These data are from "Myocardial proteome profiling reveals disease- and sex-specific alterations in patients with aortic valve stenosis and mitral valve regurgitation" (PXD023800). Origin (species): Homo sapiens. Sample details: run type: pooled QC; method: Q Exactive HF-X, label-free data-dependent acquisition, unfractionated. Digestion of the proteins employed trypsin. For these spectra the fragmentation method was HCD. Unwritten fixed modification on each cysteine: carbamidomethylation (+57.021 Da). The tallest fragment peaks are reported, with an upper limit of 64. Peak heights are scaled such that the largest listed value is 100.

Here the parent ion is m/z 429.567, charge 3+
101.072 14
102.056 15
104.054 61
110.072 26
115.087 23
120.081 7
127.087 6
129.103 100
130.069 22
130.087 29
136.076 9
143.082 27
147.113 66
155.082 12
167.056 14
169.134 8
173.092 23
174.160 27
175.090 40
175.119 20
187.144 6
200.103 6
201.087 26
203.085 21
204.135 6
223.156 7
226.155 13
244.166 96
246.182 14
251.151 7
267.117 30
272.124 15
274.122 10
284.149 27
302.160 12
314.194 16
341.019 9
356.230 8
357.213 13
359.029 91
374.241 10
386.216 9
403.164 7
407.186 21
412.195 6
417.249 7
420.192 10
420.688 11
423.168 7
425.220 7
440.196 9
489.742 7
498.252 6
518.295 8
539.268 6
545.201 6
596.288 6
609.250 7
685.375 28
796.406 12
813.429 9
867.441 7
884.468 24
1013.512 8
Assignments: no assignments
Top hit: unidentified
Measured neutral mass: 1285.679 Da